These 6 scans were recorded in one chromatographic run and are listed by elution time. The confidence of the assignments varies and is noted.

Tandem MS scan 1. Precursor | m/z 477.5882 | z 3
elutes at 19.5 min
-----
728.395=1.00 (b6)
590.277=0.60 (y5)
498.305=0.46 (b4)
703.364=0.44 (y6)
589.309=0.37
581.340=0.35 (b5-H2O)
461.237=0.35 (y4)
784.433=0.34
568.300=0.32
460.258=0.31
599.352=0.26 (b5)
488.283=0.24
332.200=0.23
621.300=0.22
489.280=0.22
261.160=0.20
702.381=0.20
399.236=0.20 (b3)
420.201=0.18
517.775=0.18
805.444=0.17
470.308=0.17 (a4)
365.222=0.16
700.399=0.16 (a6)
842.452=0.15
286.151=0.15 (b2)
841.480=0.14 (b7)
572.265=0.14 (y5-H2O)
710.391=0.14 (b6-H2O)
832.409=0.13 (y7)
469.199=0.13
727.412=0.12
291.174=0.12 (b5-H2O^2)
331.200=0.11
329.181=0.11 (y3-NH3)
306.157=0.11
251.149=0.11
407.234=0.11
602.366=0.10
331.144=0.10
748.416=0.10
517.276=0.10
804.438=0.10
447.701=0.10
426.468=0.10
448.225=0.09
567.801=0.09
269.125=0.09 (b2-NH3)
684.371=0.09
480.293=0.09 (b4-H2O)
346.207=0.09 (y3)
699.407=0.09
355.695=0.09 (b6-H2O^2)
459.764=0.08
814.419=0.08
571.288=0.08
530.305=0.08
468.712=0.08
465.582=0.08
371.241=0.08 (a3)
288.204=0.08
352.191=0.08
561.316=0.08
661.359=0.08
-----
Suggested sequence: ERLVTELEN(deam)QAK
Confidence: 98%
Other candidates: none
Precursor mass error: +1.0 ppm
Matched intensity: 47%
Bond coverage: 8 of 11
Organism: Myxococcus xanthus
Order taken from the database: E1-R2, Q10-K12

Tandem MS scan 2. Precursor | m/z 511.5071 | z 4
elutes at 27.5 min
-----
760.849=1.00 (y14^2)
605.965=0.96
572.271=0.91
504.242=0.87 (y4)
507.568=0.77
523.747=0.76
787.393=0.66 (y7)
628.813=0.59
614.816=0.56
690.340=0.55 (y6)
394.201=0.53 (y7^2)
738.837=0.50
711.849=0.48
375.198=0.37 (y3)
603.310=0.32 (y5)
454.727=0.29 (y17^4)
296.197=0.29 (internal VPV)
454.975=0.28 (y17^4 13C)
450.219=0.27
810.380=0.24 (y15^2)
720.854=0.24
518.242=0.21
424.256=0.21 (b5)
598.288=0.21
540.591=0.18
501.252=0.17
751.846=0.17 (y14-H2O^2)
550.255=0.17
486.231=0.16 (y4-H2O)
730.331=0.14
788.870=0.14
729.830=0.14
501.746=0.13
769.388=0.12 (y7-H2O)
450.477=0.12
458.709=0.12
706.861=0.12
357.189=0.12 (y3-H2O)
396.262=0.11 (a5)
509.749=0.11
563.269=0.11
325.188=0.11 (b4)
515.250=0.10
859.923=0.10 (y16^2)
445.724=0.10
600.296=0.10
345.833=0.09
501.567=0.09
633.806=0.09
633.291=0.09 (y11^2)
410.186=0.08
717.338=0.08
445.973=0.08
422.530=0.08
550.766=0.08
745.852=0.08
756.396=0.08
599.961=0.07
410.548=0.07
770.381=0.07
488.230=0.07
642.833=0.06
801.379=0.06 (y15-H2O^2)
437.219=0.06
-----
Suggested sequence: AGVPVVPGTTEPIPSVEEAR + a calcium ion in place of two protons (+37.947 Da) (site open)
Confidence: 40%
Other candidates: none

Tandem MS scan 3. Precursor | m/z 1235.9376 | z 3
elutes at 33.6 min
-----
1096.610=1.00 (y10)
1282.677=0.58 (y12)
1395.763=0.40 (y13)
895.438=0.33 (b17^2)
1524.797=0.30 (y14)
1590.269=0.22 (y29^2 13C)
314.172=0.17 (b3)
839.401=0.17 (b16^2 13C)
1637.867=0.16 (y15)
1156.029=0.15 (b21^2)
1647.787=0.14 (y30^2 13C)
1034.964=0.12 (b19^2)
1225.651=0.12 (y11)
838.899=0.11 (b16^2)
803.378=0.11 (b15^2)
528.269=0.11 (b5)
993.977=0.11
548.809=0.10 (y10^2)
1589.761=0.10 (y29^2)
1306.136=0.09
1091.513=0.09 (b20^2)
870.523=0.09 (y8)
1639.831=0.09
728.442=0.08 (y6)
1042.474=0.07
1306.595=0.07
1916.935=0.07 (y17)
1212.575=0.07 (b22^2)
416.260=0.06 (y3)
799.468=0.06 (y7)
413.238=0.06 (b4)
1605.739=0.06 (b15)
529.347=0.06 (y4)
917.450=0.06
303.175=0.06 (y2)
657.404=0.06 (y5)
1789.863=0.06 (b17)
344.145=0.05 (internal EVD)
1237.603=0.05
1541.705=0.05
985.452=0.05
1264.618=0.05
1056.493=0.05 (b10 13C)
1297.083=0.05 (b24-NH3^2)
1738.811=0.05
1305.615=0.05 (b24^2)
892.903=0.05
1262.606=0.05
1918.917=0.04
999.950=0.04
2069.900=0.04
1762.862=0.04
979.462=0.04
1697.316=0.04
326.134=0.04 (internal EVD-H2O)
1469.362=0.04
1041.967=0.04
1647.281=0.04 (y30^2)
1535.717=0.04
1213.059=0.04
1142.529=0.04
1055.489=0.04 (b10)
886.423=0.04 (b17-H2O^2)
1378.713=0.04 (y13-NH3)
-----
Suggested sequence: AIEVDPTEAEAHRDAALC(triox)QLELGEPEAAAQLLQR
Confidence: 90%
Other candidates: none
Precursor mass error: -1.1 ppm
Matched intensity: 81%
Bond coverage: 20 of 33
Organism: Myxococcus xanthus
Order taken from the database: A1-E3, P6-E10, A11-A15, C18-Q19, P25-E26, Q33-R34

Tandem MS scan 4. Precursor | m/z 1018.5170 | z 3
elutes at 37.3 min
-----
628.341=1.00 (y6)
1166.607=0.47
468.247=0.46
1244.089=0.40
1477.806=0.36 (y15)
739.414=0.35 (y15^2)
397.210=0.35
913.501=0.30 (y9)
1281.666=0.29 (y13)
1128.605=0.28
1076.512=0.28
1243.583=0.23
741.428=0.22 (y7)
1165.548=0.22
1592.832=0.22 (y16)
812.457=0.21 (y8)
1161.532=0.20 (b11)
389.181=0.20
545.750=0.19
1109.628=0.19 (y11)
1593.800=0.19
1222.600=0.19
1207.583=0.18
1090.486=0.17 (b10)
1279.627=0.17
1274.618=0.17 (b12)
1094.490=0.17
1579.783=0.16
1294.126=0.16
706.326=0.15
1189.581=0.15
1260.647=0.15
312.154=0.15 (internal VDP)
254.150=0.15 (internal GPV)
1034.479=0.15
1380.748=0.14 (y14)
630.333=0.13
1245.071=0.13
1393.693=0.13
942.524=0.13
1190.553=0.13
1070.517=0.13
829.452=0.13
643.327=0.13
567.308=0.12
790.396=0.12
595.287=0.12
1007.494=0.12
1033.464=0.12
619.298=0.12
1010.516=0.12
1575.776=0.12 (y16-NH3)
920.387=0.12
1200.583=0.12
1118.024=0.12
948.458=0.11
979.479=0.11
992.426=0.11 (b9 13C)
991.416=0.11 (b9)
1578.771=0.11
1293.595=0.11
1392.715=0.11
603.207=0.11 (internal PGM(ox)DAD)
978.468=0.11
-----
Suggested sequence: LQPGM(ox)DADFVALSVDPVDGPVTALPGAEVR selected as M+1
Confidence: 75%
Other candidates: LQP(ox)GMDADFVALSVDPVDGPVTALPGAEVR selected as M+1 (confidence 15%)
The doubt is over which residue is modified.
Organism: Myxococcus xanthus

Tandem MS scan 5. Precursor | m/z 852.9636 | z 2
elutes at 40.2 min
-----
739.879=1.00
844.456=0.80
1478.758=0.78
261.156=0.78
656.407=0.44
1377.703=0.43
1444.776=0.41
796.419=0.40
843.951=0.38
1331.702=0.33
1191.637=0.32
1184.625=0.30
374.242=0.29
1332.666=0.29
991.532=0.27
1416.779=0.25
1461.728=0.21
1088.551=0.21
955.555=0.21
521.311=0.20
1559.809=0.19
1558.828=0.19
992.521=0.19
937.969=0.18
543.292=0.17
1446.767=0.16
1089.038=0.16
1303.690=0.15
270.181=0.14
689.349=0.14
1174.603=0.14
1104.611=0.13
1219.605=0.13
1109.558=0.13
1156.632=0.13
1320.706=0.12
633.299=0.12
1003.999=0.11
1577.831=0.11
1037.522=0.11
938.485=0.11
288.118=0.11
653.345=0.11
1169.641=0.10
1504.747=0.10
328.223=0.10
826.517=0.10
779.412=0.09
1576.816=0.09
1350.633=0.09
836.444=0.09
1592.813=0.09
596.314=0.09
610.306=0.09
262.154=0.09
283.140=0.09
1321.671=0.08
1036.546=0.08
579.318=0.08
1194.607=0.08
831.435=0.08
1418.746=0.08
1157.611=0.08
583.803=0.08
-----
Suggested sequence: no confident match

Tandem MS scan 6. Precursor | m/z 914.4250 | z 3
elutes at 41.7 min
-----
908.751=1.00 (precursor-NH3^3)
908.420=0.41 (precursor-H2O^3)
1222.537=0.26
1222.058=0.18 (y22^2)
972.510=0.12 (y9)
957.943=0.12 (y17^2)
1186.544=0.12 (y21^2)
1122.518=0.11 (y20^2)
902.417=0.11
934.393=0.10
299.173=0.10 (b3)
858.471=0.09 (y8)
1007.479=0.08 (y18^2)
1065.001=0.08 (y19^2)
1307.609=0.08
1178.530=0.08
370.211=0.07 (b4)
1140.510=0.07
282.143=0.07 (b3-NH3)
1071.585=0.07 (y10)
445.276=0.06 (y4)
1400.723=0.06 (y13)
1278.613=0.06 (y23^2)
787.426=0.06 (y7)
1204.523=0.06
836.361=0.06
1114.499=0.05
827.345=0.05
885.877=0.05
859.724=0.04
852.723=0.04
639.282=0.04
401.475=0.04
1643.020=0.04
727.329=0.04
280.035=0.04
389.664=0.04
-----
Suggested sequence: QGLAQDDVFESIEAEVNAQVDQAVK plus a calcium ion in place of two protons (+37.947 Da), site not determined
Confidence: 90%
Other candidates: none
Organism: Myxococcus xanthus

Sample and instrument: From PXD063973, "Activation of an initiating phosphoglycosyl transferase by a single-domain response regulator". Origin (species): Myxococcus xanthus DK 1622. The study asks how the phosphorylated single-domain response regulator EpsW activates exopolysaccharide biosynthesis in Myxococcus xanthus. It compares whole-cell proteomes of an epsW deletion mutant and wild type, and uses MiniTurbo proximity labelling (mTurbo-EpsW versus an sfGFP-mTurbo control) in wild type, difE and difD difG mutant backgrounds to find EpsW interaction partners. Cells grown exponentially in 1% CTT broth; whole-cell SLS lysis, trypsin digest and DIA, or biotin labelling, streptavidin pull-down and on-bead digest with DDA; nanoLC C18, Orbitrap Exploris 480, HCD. Sample conditions: strain: DK1622 background; material: cells. The digest was prepared with trypsin. For these measurements the instrument was Orbitrap Exploris 480 and fragmentation was done by HCD.